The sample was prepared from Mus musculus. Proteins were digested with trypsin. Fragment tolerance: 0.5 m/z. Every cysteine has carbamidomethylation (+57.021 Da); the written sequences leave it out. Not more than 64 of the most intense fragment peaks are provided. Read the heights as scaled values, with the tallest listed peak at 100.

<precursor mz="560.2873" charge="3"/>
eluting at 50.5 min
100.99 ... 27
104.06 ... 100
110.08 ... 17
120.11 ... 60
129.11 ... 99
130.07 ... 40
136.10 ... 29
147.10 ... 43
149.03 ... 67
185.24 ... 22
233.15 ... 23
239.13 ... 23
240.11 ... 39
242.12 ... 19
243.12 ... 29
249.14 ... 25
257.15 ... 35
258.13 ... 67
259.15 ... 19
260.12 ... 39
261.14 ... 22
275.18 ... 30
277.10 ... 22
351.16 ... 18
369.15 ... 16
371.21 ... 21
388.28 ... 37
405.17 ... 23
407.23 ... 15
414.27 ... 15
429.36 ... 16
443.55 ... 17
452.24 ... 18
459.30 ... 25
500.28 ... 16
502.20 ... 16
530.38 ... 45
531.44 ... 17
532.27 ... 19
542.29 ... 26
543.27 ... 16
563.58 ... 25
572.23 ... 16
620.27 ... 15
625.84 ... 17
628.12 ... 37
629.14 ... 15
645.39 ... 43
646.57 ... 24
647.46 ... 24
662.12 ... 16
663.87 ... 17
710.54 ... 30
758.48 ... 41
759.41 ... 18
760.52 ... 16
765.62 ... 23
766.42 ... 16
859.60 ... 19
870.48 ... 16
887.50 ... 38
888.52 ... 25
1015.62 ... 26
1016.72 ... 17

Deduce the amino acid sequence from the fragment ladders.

Since the precursor at m/z 560.2873 has charge 3+, its neutral mass is 1677.840 Da.

y ladder (C-terminus first), start = water + proton (19.018):
y1 147.10: +128.08 = K/Q
y2 275.18: +128.08 = K/Q
y3 388.28: +113.10 = L/I
y4 459.30: +71.02 = A
y5 530.38: +71.08 = A
y6 645.39: +115.01 = D
y7 758.48: +113.09 = L/I
y8 887.50: +129.02 = E
y9 1015.62: +128.12 = K/Q
Delta mass, final y ion to intact peptide (MH+): 663.23 = unidentified residues

Start at 1.007 (a proton) and follow the b series from the N-terminus:
b2 260.12: +259.11 = perhaps C(+57.02) + V, or K/Q + M (order unknown)
b3 407.23: +147.11 = F

b 407.23 plus y 1015.62 differs from the neutral mass plus two protons by 257.00 = perhaps A + W, or C(+57.02) + P, or E + K/Q, or R + T (order unknown)

Sequence with mass gaps: (259.11 Da)F(257.00 Da)(K/Q)ELDAAL(K/Q)(K/Q). Any L could be I.

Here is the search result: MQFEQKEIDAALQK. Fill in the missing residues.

259.11: MQ, 259.099 by calculation
257.00: EQ, 257.101 by calculation
Peptide mass: 1677.840 Da (calculated).

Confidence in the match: 0.99
Fragment assignments:
ion	m/z
y(1) +K	147.10
y(2) +Q	275.18
y(3) +L	388.28
y(4) +A	459.30
y(5) +A	530.38
y(6) +D	645.39
y(7) +I	758.48
y(8) +E	887.50
y(9) +K	1015.62
y(10) 2+ +Q	572.23
y(12) 2+ +FE	710.54
b(2) +MQ	260.12
b(3) +F	407.23
y(1)-H2O	129.11
y(2)-H2O	257.15
y(2)-NH3	258.13
y(8)-NH3	870.48
b(2)-H2O	242.12
b(2)-NH3	243.12
b(7)-H2O 2+	452.24
immonium M	104.06
immonium F	120.11
y(5) 13C	531.44
y(7) 13C	759.41
y(8) 13C	888.52
y(9) 13C	1016.72